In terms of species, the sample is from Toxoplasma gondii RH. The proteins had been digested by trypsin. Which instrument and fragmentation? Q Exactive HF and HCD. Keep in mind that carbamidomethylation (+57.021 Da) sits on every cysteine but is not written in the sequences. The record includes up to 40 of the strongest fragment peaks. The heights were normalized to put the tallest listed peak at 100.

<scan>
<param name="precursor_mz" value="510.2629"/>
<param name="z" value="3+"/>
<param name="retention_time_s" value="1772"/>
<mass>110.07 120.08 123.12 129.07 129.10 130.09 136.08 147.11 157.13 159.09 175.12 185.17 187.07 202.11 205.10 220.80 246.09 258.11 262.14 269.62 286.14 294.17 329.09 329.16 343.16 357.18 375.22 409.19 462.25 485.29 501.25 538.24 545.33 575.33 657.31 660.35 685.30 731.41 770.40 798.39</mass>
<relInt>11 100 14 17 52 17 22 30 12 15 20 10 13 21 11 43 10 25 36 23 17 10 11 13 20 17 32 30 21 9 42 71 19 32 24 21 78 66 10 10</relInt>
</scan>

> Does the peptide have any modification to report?
Negative.

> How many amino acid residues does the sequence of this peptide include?
It has 13 residues.

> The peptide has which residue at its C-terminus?
K = lysine.

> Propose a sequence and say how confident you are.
{"RHDEFLADAVIDK": "99%"}

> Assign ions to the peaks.
imm H (110.07), imm F (120.08), y1-H2O (129.10), y1-NH3 (130.09), y1 (147.11), int AD (187.07), b3++ (205.10), int ADA (258.11), y2 (262.14), b4++ (269.62), int DAV (286.14), b2 (294.17), b5++ (343.16), int ADAV (357.18), y3 (375.22), b3 (409.19), b4 (538.24), y5 (545.33), a5 (657.31), y6 (660.35), b5 (685.30), a6 (770.40), b6 (798.39)

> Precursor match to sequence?
Referenced to the computed m/z of 510.2633, the error is -0.8 ppm.

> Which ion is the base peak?
At m/z 120.08: imm F, corresponding to the immonium ion of phenylalanine.

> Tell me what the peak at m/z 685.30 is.
The peak at m/z 685.30 is assigned to b5, which represents the first 5 residues (RHDEF), charge 1+.

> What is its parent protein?
Sushi domain-containing protein / SCR repeat-containing protein (BN1205_094080, A0A0F7V482), residues 159 to 171; the same sequence is also encoded elsewhere (other genes: 1).